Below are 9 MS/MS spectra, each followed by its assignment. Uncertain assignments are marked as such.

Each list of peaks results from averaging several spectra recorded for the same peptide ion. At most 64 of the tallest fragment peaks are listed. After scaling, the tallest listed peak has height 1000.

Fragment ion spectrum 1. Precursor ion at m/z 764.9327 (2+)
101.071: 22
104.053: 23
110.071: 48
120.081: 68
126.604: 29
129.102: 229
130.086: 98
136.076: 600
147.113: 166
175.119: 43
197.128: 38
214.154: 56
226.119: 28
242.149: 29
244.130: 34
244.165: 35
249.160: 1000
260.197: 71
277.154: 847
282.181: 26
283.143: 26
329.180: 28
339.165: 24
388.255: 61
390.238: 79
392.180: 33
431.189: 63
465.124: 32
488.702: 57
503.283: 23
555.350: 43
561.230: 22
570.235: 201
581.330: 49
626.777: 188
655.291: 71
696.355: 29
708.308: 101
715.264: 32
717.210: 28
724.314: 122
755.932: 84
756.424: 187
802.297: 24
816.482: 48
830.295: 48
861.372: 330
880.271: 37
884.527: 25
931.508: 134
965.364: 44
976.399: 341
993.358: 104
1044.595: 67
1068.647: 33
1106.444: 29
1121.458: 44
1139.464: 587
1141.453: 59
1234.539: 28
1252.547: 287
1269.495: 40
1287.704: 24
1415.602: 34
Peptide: QLDKLN(+0.98)SLLDGALK
How sure: confident
Share of listed intensity explained: 19%; Taxon: Escherichia coli
Peak labels:
101.071: 22 [a1]
104.053: 23 [none]
110.071: 48 [none]
120.081: 68 [none]
126.604: 29 [none]
129.102: 229 [y1-H2O]
130.086: 98 [y1-NH3]
136.076: 600 [none]
147.113: 166 [y1]
175.119: 43 [none]
197.128: 38 [none]
214.154: 56 [a2]
226.119: 28 [none]
242.149: 29 [b2]
244.130: 34 [none]
244.165: 35 [none]
249.160: 1000 [none]
260.197: 71 [y2]
277.154: 847 [none]
282.181: 26 [none]
283.143: 26 [none]
329.180: 28 [a3]
339.165: 24 [b3-H2O]
388.255: 61 [y4]
390.238: 79 [none]
392.180: 33 [none]
431.189: 63 [none]
465.124: 32 [none]
488.702: 57 [none]
503.283: 23 [y5]
555.350: 43 [none]
561.230: 22 [none]
570.235: 201 [none]
581.330: 49 [b5-NH3]
626.777: 188 [none]
655.291: 71 [none]
696.355: 29 [b6-NH3]
708.308: 101 [none]
715.264: 32 [none]
717.210: 28 [none]
724.314: 122 [none]
755.932: 84 [parent-H2O^2+]
756.424: 187 [parent-NH3^2+]
802.297: 24 [none]
816.482: 48 [y8]
830.295: 48 [none]
861.372: 330 [none]
880.271: 37 [none]
884.527: 25 [none]
931.508: 134 [y9]
965.364: 44 [none]
976.399: 341 [none]
993.358: 104 [none]
1044.595: 67 [y10]
1068.647: 33 [none]
1106.444: 29 [none]
1121.458: 44 [none]
1139.464: 587 [none]
1141.453: 59 [none]
1234.539: 28 [none]
1252.547: 287 [none]
1269.495: 40 [none]
1287.704: 24 [y12]
1415.602: 34 [none]

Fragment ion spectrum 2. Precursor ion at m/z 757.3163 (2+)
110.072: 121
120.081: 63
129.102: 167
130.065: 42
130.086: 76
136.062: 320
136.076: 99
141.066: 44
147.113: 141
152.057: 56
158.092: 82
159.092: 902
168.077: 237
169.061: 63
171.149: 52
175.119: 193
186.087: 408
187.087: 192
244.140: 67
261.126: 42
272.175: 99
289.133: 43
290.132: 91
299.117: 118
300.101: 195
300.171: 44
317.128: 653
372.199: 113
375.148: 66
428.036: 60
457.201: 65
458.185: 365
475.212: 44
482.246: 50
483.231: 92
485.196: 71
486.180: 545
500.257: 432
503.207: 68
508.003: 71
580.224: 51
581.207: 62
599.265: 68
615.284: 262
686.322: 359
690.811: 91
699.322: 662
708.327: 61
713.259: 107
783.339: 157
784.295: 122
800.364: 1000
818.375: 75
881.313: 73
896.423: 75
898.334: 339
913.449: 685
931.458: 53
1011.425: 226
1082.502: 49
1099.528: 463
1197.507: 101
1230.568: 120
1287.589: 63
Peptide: QGMWLNADQQS(+79.97)R
How sure: confident
Share of listed intensity explained: 71%; Taxon: Escherichia coli
Peak labels:
110.072: 121 [none]
120.081: 63 [none]
129.102: 167 [none]
130.065: 42 [none]
130.086: 76 [none]
136.062: 320 [none]
136.076: 99 [none]
141.066: 44 [none]
147.113: 141 [none]
152.057: 56 [none]
158.092: 82 [a2]
159.092: 902 [immonium W]
168.077: 237 [b2-H2O]
169.061: 63 [b2-NH3]
171.149: 52 [none]
175.119: 193 [y1]
186.087: 408 [b2]
187.087: 192 [none]
244.140: 67 [y2-H3PO4]
261.126: 42 [none]
272.175: 99 [int(WL-CO)]
289.133: 43 [a3]
290.132: 91 [none]
299.117: 118 [b3-H2O]
300.101: 195 [b3-NH3]
300.171: 44 [int(WL)]
317.128: 653 [b3]
372.199: 113 [y3-H3PO4]
375.148: 66 [int(GMW)]
428.036: 60 [none]
457.201: 65 [none]
458.185: 365 [none]
475.212: 44 [a4]
482.246: 50 [none]
483.231: 92 [none]
485.196: 71 [b4-H2O]
486.180: 545 [b4-NH3]
500.257: 432 [y4-H3PO4]
503.207: 68 [b4]
508.003: 71 [none]
580.224: 51 [y4-H2O]
581.207: 62 [y4-NH3]
599.265: 68 [none]
615.284: 262 [y5-H3PO4]
686.322: 359 [y6-H3PO4]
690.811: 91 [none]
699.322: 662 [none]
708.327: 61 [parent-H3PO4^2+]
713.259: 107 [y5]
783.339: 157 [none]
784.295: 122 [y6]
800.364: 1000 [y7-H3PO4]
818.375: 75 [none]
881.313: 73 [y7-NH3]
896.423: 75 [none]
898.334: 339 [y7]
913.449: 685 [y8-H3PO4]
931.458: 53 [none]
1011.425: 226 [y8]
1082.502: 49 [none]
1099.528: 463 [y9-H3PO4]
1197.507: 101 [y9]
1230.568: 120 [y10-H3PO4]
1287.589: 63 [y11-H3PO4]

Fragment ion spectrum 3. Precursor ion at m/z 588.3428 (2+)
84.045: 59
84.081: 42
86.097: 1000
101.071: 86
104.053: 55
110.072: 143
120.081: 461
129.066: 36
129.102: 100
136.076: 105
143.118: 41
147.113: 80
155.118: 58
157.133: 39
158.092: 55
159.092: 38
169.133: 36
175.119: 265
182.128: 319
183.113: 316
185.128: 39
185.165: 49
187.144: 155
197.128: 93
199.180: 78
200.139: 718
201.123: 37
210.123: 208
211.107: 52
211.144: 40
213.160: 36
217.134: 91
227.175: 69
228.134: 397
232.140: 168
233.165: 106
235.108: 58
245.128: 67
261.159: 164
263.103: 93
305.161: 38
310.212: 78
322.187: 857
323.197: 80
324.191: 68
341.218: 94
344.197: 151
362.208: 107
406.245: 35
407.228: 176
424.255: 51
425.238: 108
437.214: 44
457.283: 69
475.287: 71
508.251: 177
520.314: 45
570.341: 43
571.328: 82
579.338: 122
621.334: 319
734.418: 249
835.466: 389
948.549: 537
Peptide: QVLTLIADFR
How sure: confident
Share of listed intensity explained: 68%; Taxon: Escherichia coli
Peak labels:
84.045: 59 [immonium Q-NH3]
84.081: 42 [none]
86.097: 1000 [immonium L/I]
101.071: 86 [a1]
104.053: 55 [none]
110.072: 143 [none]
120.081: 461 [immonium F]
129.066: 36 [none]
129.102: 100 [none]
136.076: 105 [none]
143.118: 41 [none]
147.113: 80 [none]
155.118: 58 [none]
157.133: 39 [int(IA-CO)]
158.092: 55 [y1-NH3]
159.092: 38 [none]
169.133: 36 [none]
175.119: 265 [y1]
182.128: 319 [none]
183.113: 316 [none]
185.128: 39 [int(IA)]
185.165: 49 [int(VL-CO)]
187.144: 155 [none]
197.128: 93 [none]
199.180: 78 [int(LI-CO)]
200.139: 718 [a2]
201.123: 37 [none]
210.123: 208 [b2-H2O]
211.107: 52 [b2-NH3]
211.144: 40 [none]
213.160: 36 [int(VL)]
217.134: 91 [none]
227.175: 69 [int(LI)]
228.134: 397 [b2]
232.140: 168 [none]
233.165: 106 [none]
235.108: 58 [int(DF-CO)]
245.128: 67 [none]
261.159: 164 [none]
263.103: 93 [int(DF)]
305.161: 38 [y2-NH3]
310.212: 78 [none]
322.187: 857 [y2]
323.197: 80 [none]
324.191: 68 [b3-NH3]
341.218: 94 [b3]
344.197: 151 [none]
362.208: 107 [none]
406.245: 35 [none]
407.228: 176 [none]
424.255: 51 [b4-H2O]
425.238: 108 [b4-NH3]
437.214: 44 [y3]
457.283: 69 [none]
475.287: 71 [none]
508.251: 177 [y4]
520.314: 45 [none]
570.341: 43 [none]
571.328: 82 [none]
579.338: 122 [parent-H2O^2+]
621.334: 319 [y5]
734.418: 249 [y6]
835.466: 389 [y7]
948.549: 537 [y8]

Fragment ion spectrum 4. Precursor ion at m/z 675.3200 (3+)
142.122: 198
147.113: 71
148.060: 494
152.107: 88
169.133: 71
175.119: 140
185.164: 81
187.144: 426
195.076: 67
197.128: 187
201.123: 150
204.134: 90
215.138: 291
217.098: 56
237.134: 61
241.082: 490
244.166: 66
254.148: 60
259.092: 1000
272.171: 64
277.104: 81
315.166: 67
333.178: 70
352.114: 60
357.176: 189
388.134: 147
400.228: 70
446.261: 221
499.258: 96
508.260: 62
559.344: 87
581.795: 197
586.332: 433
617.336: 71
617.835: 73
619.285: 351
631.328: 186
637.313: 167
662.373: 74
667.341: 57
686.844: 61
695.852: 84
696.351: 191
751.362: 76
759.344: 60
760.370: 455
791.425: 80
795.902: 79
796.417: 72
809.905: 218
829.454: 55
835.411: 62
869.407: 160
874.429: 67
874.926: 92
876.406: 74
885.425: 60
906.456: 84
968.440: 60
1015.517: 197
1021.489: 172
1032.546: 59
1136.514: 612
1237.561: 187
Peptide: RAATSVKDAN(+0.98)FVEEVEEE
How sure: confident
Share of listed intensity explained: 40%; Taxon: Escherichia coli
Peak labels:
142.122: 198 [none]
147.113: 71 [none]
148.060: 494 [y1]
152.107: 88 [none]
169.133: 71 [none]
175.119: 140 [none]
185.164: 81 [none]
187.144: 426 [none]
195.076: 67 [none]
197.128: 187 [none]
201.123: 150 [none]
204.134: 90 [none]
215.138: 291 [none]
217.098: 56 [none]
237.134: 61 [none]
241.082: 490 [none]
244.166: 66 [none]
254.148: 60 [none]
259.092: 1000 [y2-H2O]
272.171: 64 [none]
277.104: 81 [y2]
315.166: 67 [int(KDA)]
333.178: 70 [none]
352.114: 60 [none]
357.176: 189 [none]
388.134: 147 [y3-H2O]
400.228: 70 [b4]
446.261: 221 [none]
499.258: 96 [b10-H2O^2+]
508.260: 62 [b10^2+]
559.344: 87 [none]
581.795: 197 [b11^2+]
586.332: 433 [b6]
617.336: 71 [none]
617.835: 73 [none]
619.285: 351 [none]
631.328: 186 [b12^2+]
637.313: 167 [none]
662.373: 74 [none]
667.341: 57 [none]
686.844: 61 [b13-H2O^2+]
695.852: 84 [b13^2+]
696.351: 191 [none]
751.362: 76 [b14-H2O^2+]
759.344: 60 [none]
760.370: 455 [b14^2+]
791.425: 80 [none]
795.902: 79 [none]
796.417: 72 [none]
809.905: 218 [b15^2+]
829.454: 55 [b8]
835.411: 62 [none]
869.407: 160 [none]
874.429: 67 [b16^2+]
874.926: 92 [b16^2+ 13C]
876.406: 74 [none]
885.425: 60 [none]
906.456: 84 [none]
968.440: 60 [none]
1015.517: 197 [b10]
1021.489: 172 [none]
1032.546: 59 [none]
1136.514: 612 [none]
1237.561: 187 [none]

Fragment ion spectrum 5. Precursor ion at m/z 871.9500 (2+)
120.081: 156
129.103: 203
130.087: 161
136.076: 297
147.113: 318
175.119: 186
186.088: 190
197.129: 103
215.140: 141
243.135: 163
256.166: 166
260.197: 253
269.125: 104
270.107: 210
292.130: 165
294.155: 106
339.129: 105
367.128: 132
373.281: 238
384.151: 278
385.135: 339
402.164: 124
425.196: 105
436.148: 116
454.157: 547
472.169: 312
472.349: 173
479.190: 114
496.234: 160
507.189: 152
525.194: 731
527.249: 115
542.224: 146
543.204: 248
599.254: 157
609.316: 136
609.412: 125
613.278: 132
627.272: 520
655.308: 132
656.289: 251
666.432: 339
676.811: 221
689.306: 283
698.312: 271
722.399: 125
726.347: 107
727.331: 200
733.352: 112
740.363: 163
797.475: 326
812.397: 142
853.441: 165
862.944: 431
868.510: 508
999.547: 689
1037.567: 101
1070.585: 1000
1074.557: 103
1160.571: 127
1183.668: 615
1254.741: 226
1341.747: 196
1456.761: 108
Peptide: QGTDSALAMAMGHVILK
How sure: confident
Share of listed intensity explained: 63%; Taxon: Escherichia coli
Peak labels:
120.081: 156 [none]
129.103: 203 [y1-H2O]
130.087: 161 [y1-NH3]
136.076: 297 [none]
147.113: 318 [y1]
175.119: 186 [none]
186.088: 190 [b2]
197.129: 103 [none]
215.140: 141 [none]
243.135: 163 [none]
256.166: 166 [int(ALA)]
260.197: 253 [y2]
269.125: 104 [b3-H2O]
270.107: 210 [b3-NH3]
292.130: 165 [none]
294.155: 106 [int(GHV)]
339.129: 105 [none]
367.128: 132 [none]
373.281: 238 [y3]
384.151: 278 [b4-H2O]
385.135: 339 [b4-NH3]
402.164: 124 [b4]
425.196: 105 [int(MGHV)]
436.148: 116 [none]
454.157: 547 [none]
472.169: 312 [b5-NH3]
472.349: 173 [y4]
479.190: 114 [none]
496.234: 160 [none]
507.189: 152 [none]
525.194: 731 [none]
527.249: 115 [none]
542.224: 146 [b6-H2O]
543.204: 248 [b6-NH3]
599.254: 157 [none]
609.316: 136 [none]
609.412: 125 [y5]
613.278: 132 [none]
627.272: 520 [b13-H2O^2+]
655.308: 132 [b7-H2O]
656.289: 251 [b7-NH3]
666.432: 339 [y6]
676.811: 221 [b14-H2O^2+]
689.306: 283 [none]
698.312: 271 [none]
722.399: 125 [none]
726.347: 107 [b8-H2O]
727.331: 200 [b8-NH3]
733.352: 112 [b15-H2O^2+]
740.363: 163 [none]
797.475: 326 [y7]
812.397: 142 [none]
853.441: 165 [none]
862.944: 431 [parent-H2O^2+]
868.510: 508 [y8]
999.547: 689 [y9]
1037.567: 101 [none]
1070.585: 1000 [y10]
1074.557: 103 [none]
1160.571: 127 [none]
1183.668: 615 [y11]
1254.741: 226 [none]
1341.747: 196 [y13]
1456.761: 108 [y14]

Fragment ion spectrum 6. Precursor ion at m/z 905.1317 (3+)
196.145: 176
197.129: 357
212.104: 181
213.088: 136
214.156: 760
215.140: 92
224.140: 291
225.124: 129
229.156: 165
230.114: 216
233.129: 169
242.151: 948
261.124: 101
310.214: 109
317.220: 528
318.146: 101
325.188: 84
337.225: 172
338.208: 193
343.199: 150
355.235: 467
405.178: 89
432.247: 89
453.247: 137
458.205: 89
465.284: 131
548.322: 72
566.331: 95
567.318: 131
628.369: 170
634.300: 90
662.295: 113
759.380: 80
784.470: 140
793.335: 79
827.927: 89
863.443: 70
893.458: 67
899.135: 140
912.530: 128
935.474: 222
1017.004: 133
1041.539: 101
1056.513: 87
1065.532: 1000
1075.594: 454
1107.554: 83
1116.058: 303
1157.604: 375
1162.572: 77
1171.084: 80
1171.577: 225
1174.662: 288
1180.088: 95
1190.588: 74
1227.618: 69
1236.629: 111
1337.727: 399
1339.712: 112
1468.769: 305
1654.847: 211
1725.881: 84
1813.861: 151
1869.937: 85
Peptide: QLIQTPYGSAWMYVYQRPVDGLK
How sure: confident
Share of listed intensity explained: 82%; Taxon: Escherichia coli
Peak labels:
196.145: 176 [none]
197.129: 357 [int(PV)]
212.104: 181 [int(QT-H2O)]
213.088: 136 [none]
214.156: 760 [a2]
215.140: 92 [none]
224.140: 291 [b2-H2O]
225.124: 129 [b2-NH3]
229.156: 165 [none]
230.114: 216 [int(QT)]
233.129: 169 [int(PY-CO)]
242.151: 948 [b2]
261.124: 101 [int(PY)]
310.214: 109 [none]
317.220: 528 [y3]
318.146: 101 [int(PYG)]
325.188: 84 [int(IQT-H2O)]
337.225: 172 [b3-H2O]
338.208: 193 [b3-NH3]
343.199: 150 [int(IQT)]
355.235: 467 [b3]
405.178: 89 [int(PYGS)]
432.247: 89 [y4]
453.247: 137 [none]
458.205: 89 [none]
465.284: 131 [b4-H2O]
548.322: 72 [none]
566.331: 95 [b5-H2O]
567.318: 131 [b5-NH3]
628.369: 170 [y6]
634.300: 90 [none]
662.295: 113 [int(PYGSAW)]
759.380: 80 [none]
784.470: 140 [y7]
793.335: 79 [none]
827.927: 89 [y13^2+]
863.443: 70 [y14^2+]
893.458: 67 [none]
899.135: 140 [parent-H2O^3+]
912.530: 128 [y8]
935.474: 222 [y16^2+]
1017.004: 133 [y17^2+]
1041.539: 101 [b10-H2O]
1056.513: 87 [none]
1065.532: 1000 [y18^2+]
1075.594: 454 [y9]
1107.554: 83 [none]
1116.058: 303 [y19^2+]
1157.604: 375 [none]
1162.572: 77 [none]
1171.084: 80 [y20-H2O^2+]
1171.577: 225 [y20-NH3^2+]
1174.662: 288 [y10]
1180.088: 95 [y20^2+]
1190.588: 74 [b20-NH3^2+]
1227.618: 69 [none]
1236.629: 111 [y21^2+]
1337.727: 399 [y11]
1339.712: 112 [none]
1468.769: 305 [y12]
1654.847: 211 [y13]
1725.881: 84 [y14]
1813.861: 151 [none]
1869.937: 85 [y16]

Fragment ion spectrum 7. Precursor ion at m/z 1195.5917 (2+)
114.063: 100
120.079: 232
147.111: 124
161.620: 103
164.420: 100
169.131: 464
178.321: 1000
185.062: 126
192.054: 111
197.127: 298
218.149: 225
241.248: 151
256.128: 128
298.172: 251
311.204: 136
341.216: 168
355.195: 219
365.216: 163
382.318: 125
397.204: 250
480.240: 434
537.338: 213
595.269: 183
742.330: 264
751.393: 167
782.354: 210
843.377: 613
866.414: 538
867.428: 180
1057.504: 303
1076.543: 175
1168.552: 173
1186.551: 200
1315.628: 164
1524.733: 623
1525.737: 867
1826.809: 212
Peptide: PVTGPLADDPIQETITFDDFAK
How sure: confident
Share of listed intensity explained: 72%; Taxon: Escherichia coli
Peak labels:
114.063: 100 [none]
120.079: 232 [immonium F]
147.111: 124 [y1]
161.620: 103 [none]
164.420: 100 [none]
169.131: 464 [a2]
178.321: 1000 [none]
185.062: 126 [none]
192.054: 111 [none]
197.127: 298 [b2]
218.149: 225 [y2]
241.248: 151 [none]
256.128: 128 [int(TGP)]
298.172: 251 [b3]
311.204: 136 [none]
341.216: 168 [none]
355.195: 219 [b4]
365.216: 163 [y3]
382.318: 125 [none]
397.204: 250 [int(PLAD)]
480.240: 434 [y4]
537.338: 213 [none]
595.269: 183 [y5]
742.330: 264 [y6]
751.393: 167 [b8]
782.354: 210 [none]
843.377: 613 [y7]
866.414: 538 [b9]
867.428: 180 [b9 13C]
1057.504: 303 [y9]
1076.543: 175 [b11]
1168.552: 173 [y10-H2O]
1186.551: 200 [y10]
1315.628: 164 [b13-H2O]
1524.733: 623 [y13]
1525.737: 867 [y13 13C]
1826.809: 212 [none]

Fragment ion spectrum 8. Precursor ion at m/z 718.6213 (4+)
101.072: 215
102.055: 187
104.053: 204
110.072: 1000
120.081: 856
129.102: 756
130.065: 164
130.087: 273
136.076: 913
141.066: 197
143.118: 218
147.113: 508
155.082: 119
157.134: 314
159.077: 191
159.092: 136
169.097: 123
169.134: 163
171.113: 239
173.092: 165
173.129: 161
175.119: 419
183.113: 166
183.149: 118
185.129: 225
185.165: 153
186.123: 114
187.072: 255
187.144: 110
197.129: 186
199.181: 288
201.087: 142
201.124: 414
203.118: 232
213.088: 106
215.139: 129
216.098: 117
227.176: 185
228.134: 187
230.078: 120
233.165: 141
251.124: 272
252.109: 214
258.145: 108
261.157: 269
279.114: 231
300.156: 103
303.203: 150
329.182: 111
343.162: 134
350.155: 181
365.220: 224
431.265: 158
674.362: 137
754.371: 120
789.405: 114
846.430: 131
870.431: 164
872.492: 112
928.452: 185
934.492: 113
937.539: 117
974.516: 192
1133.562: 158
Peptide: PLHTLRADIDYNTSEAHTTYGVIGVK
How sure: tentative
Peak labels:
101.072: 215 [none]
102.055: 187 [immonium E]
104.053: 204 [none]
110.072: 1000 [immonium H]
120.081: 856 [none]
129.102: 756 [y1-H2O]
130.065: 164 [none]
130.087: 273 [y1-NH3]
136.076: 913 [immonium Y]
141.066: 197 [none]
143.118: 218 [none]
147.113: 508 [y1]
155.082: 119 [none]
157.134: 314 [none]
159.077: 191 [none]
159.092: 136 [none]
169.097: 123 [none]
169.134: 163 [none]
171.113: 239 [none]
173.092: 165 [none]
173.129: 161 [none]
175.119: 419 [none]
183.113: 166 [none]
183.149: 118 [a2]
185.129: 225 [none]
185.165: 153 [none]
186.123: 114 [none]
187.072: 255 [none]
187.144: 110 [none]
197.129: 186 [none]
199.181: 288 [none]
201.087: 142 [none]
201.124: 414 [none]
203.118: 232 [none]
213.088: 106 [none]
215.139: 129 [none]
216.098: 117 [none]
227.176: 185 [none]
228.134: 187 [none]
230.078: 120 [none]
233.165: 141 [none]
251.124: 272 [none]
252.109: 214 [none]
258.145: 108 [none]
261.157: 269 [none]
279.114: 231 [none]
300.156: 103 [int(ADI)]
303.203: 150 [y3]
329.182: 111 [none]
343.162: 134 [none]
350.155: 181 [none]
365.220: 224 [none]
431.265: 158 [none]
674.362: 137 [none]
754.371: 120 [none]
789.405: 114 [none]
846.430: 131 [none]
870.431: 164 [y16^2+]
872.492: 112 [none]
928.452: 185 [none]
934.492: 113 [none]
937.539: 117 [y9]
974.516: 192 [none]
1133.562: 158 [none]

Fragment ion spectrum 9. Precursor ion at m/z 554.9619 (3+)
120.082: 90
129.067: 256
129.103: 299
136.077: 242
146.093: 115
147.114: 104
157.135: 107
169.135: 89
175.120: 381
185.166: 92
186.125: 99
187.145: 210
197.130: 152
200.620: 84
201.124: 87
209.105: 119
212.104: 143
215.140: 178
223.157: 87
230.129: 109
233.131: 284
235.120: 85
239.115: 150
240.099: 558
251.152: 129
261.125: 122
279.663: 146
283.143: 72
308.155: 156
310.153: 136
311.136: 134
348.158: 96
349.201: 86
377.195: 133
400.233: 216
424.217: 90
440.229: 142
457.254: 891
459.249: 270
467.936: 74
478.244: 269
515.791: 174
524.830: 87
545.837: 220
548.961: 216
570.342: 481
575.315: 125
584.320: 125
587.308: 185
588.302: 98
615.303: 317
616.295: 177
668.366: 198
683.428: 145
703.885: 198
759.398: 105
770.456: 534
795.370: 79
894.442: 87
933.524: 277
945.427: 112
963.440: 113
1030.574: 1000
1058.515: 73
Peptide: QQAPAHPYSLLGPQR
How sure: confident
Share of listed intensity explained: 67%
Peak labels:
120.082: 90 [none]
129.067: 256 [none]
129.103: 299 [none]
136.077: 242 [immonium Y]
146.093: 115 [none]
147.114: 104 [none]
157.135: 107 [none]
169.135: 89 [none]
175.120: 381 [y1]
185.166: 92 [none]
186.125: 99 [none]
187.145: 210 [none]
197.130: 152 [none]
200.620: 84 [y3^2+]
201.124: 87 [int(SL)]
209.105: 119 [int(AH)]
212.104: 143 [none]
215.140: 178 [none]
223.157: 87 [none]
230.129: 109 [none]
233.131: 284 [int(PY-CO)]
235.120: 85 [int(HP)]
239.115: 150 [b2-H2O]
240.099: 558 [b2-NH3]
251.152: 129 [none]
261.125: 122 [int(PY)]
279.663: 146 [none]
283.143: 72 [int(GPQ)]
308.155: 156 [b6-H2O^2+]
310.153: 136 [b3-H2O]
311.136: 134 [b3-NH3]
348.158: 96 [int(PYS)]
349.201: 86 [none]
377.195: 133 [int(APAH)]
400.233: 216 [y3]
424.217: 90 [none]
440.229: 142 [y4-NH3]
457.254: 891 [y4]
459.249: 270 [none]
467.936: 74 [none]
478.244: 269 [b5-H2O]
515.791: 174 [y9^2+]
524.830: 87 [none]
545.837: 220 [none]
548.961: 216 [parent-H2O^3+]
570.342: 481 [y5]
575.315: 125 [y10-H2O^2+]
584.320: 125 [y10^2+]
587.308: 185 [none]
588.302: 98 [none]
615.303: 317 [b6-H2O]
616.295: 177 [none]
668.366: 198 [y12^2+]
683.428: 145 [y6]
703.885: 198 [y13^2+]
759.398: 105 [y14-NH3^2+]
770.456: 534 [y7]
795.370: 79 [none]
894.442: 87 [none]
933.524: 277 [y8]
945.427: 112 [none]
963.440: 113 [b9-NH3]
1030.574: 1000 [y9]
1058.515: 73 [none]

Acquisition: The sample is from Escherichia coli. Fragmentation technique: HCD.